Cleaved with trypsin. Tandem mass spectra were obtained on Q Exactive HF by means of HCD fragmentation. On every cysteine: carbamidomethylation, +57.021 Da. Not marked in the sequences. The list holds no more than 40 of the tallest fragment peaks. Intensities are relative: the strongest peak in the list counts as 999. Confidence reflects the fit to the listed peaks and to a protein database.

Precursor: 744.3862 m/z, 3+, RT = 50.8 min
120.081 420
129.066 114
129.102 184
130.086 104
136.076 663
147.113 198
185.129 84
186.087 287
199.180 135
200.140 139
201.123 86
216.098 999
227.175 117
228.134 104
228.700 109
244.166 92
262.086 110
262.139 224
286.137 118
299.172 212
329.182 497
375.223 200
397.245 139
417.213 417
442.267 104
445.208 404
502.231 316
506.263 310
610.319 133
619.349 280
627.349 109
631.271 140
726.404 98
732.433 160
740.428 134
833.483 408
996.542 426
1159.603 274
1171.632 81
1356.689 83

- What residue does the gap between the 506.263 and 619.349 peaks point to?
  Gap 113.086: leucine or isoleucine (L/I), residue mass 113.084.

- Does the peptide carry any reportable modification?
  Yes; oxidation on M10.

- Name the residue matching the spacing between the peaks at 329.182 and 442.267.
  A gap of 113.085 fits leucine or isoleucine (L/I), residue mass 113.084.

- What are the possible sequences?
  TNLIANIANM[+15.9949]YYTLLMLDK
ID confidence: near certain

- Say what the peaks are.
  129.102 = y1-H2O | 130.086 = y1-NH3 | 136.076 = immonium Y | 147.113 = y1 | 185.129 = internal-IA | 186.087 = internal-AN | 199.180 = internal-LI-CO | 200.140 = internal-NL-CO | 216.098 = b2 | 227.175 = internal-LI | 228.134 = internal-NL | 262.086 = internal-NM[+15.9949] | 262.139 = y2 | 299.172 = internal-IAN | 329.182 = b3 | 375.223 = y3 | 442.267 = b4 | 506.263 = y4 | 610.319 = b6-NH3 | 619.349 = y5 | 627.349 = b6 | 732.433 = y6 | 740.428 = b7 | 833.483 = y7 | 996.542 = y8 | 1159.603 = y9 | 1356.689 = y11-CH4SO

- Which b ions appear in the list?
  b2, b3, b4, b6 and b7.

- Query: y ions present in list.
  y1, y2, y3, y4, y5, y6, y7, y8 and y9.

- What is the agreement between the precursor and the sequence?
  By calculation the m/z is 744.3865, which means an error of -0.4 ppm.